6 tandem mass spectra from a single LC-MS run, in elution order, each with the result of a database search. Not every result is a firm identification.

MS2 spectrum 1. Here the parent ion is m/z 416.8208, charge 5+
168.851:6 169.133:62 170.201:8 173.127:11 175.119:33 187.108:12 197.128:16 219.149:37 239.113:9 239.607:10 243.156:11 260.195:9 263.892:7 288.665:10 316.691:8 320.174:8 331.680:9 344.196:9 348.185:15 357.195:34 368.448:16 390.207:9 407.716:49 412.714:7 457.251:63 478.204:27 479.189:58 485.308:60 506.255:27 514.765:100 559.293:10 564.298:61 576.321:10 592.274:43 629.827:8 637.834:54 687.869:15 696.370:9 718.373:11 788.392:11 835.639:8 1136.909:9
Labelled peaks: [(175.119, "y(1)"), (576.321, "y(5)"), (288.665, "y(5)(2+)"), (357.195, "y(6)(2+)"), (407.716, "y(7)(2+)"), (457.251, "y(8)(2+)"), (514.765, "y(9)(2+)"), (564.298, "y(10)(2+)"), (637.834, "y(11)(2+)"), (559.293, "y(5)-17"), (348.185, "y(6)-18(2+)"), (506.255, "y(9)-17(2+)"), (478.204, "b(4)-18"), (479.189, "b(4)-17"), (239.607, "b(4)-18(2+)"), (592.274, "b(5)-17"), (788.392, "b(7)-17"), (169.133, "int PV-28"), (197.128, "int PV"), (239.113, "int TH"), (344.196, "int PVF")]
Assignment: QETHLPVFVDVTHSTGRR selected as M+1
Match confidence: probable, 90%

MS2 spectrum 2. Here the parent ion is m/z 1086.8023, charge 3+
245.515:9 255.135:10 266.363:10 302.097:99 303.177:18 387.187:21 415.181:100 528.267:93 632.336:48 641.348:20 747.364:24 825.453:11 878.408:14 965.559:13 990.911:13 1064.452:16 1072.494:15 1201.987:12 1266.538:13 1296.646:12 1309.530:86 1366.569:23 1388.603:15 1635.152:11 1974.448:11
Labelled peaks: [(303.177, "y(3)"), (632.336, "y(6)"), (747.364, "y(7)"), (878.408, "y(8)"), (1072.494, "y(10)"), (1388.603, "y(14)"), (990.911, "y(19)(2+)"), (1064.452, "y(20)(2+)"), (1309.530, "y(24)(2+)"), (302.097, "b(3)"), (415.181, "b(4)"), (528.267, "b(5)"), (641.348, "b(6)"), (387.187, "a(4)")]
Assignment: DADLLISEC[Carbamidomethyl]NFYADQDGTSAGHMN[Deamidated]SLEAGR
Match confidence: probable, 90%

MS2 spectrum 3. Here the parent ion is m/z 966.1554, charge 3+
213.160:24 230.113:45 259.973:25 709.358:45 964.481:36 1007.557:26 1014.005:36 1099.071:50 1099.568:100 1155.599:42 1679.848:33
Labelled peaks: [(709.358, "y(6)"), (1007.557, "y(8)"), (1679.848, "y(15)"), (964.481, "y(17)(2+)"), (1014.005, "y(18)(2+)"), (1099.071, "y(20)(2+)"), (1155.599, "y(21)(2+)"), (230.113, "b(2)"), (213.160, "int IV"), (1099.568, "y(20)(2+) 13C")]
Assignment: TQDGGQIGIVTFANSDGLDK[Carbamidomethyl]IGSNLYR
Match confidence: possible, 40%

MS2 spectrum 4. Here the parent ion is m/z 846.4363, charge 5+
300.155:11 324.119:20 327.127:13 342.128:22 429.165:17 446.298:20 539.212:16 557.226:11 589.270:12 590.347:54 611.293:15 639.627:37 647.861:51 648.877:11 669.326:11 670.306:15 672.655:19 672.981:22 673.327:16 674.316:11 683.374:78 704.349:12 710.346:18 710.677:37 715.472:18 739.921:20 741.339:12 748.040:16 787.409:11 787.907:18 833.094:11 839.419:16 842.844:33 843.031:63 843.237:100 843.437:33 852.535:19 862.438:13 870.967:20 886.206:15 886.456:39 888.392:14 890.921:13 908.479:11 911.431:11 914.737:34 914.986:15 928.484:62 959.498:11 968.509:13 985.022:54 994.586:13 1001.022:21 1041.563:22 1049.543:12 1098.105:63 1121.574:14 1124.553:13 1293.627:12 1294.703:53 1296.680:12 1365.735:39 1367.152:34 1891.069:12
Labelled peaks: [(446.298, "y(4)"), (715.472, "y(7)"), (852.535, "y(8)"), (590.347, "y(12)(2+)"), (1294.703, "y(13)"), (647.861, "y(13)(2+)"), (1365.735, "y(14)"), (683.374, "y(14)(2+)"), (739.921, "y(15)(2+)"), (870.967, "y(17)(2+)"), (928.484, "y(18)(2+)"), (985.022, "y(19)(2+)"), (1041.563, "y(20)(2+)"), (1098.105, "y(21)(2+)"), (959.498, "y(27)(3+)"), (342.128, "b(3)-17"), (429.165, "b(4)-17"), (557.226, "b(5)-17"), (669.326, "b(6)-18"), (670.306, "b(6)-17"), (741.339, "b(7)-17"), (839.419, "b(8)-18"), (611.293, "b(12)-18(2+)"), (1293.627, "b(24)-17(2+)"), (1367.152, "b(25)-17(2+)"), (842.844, "prec-18(5+)"), (843.031, "prec-17(5+)"), (300.155, "int LAN[Deamidated]"), (843.237, "prec-17(5+) 13C"), (843.437, "prec-17(5+) 13C2")]
Assignment: QTESQIAVSGTHLSDQDHVLIIDDFLAN[Deamidated]GQAAHGLVSIVK
Match confidence: probable, 90%

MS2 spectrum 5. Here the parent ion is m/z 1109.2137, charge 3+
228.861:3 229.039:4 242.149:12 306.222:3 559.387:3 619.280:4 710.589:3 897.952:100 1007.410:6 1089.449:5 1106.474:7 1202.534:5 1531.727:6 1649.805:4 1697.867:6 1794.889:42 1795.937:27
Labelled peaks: [(1697.867, "y(14)"), (1794.889, "y(15)"), (897.952, "y(15)(2+)"), (1007.410, "b(10)"), (1106.474, "b(11)"), (1531.727, "b(15)"), (1089.449, "b(11)-17"), (1202.534, "b(12)-17"), (242.149, "int IQ")]
Assignment: N[Deamidated]GDTVAGYNNVIQLAPPFC[Carbamidomethyl]LTEEDLSFIVK
Match confidence: unlikely, 25%
Alternatives: NGDTVAGYNN[Deamidated]VIQLAPPFC[Carbamidomethyl]LTEEDLSFIVK - unlikely, 10%; NGDTVAGYN[Deamidated]NVIQLAPPFC[Carbamidomethyl]LTEEDLSFIVK - unlikely, 10%
The doubt is over which residue is modified.

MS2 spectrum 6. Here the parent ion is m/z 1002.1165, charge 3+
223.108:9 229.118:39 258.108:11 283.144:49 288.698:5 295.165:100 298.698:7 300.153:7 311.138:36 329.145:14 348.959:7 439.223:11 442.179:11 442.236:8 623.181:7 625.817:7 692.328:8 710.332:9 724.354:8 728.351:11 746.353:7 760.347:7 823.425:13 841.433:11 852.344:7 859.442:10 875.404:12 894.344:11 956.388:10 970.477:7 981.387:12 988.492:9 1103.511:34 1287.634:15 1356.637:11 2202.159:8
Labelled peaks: [(295.165, "y(2)"), (442.236, "y(3)"), (229.118, "b(2)"), (746.353, "b(7)"), (859.442, "b(8)"), (988.492, "b(9)"), (1103.511, "b(10)"), (1287.634, "b(12)"), (439.223, "b(4)-18"), (728.351, "b(7)-18"), (841.433, "b(8)-18"), (970.477, "b(9)-18"), (258.108, "int EQ"), (283.144, "int FY-28"), (311.138, "int FY"), (329.145, "int QEA"), (442.179, "int YMF")]
Assignment: EVLDSTTLEDLASYTDGEQEAYMFYI selected as M+1
Match confidence: probable, 90%

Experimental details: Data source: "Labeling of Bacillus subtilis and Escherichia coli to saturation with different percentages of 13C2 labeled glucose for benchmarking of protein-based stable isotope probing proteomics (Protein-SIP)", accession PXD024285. Species listed for the study: Escherichia coli and Bacillus subtilis subsp. subtilis 6051-HGW. Protease for the digest: trypsin. MS instrument: Q Exactive Plus | fragmentation: HCD.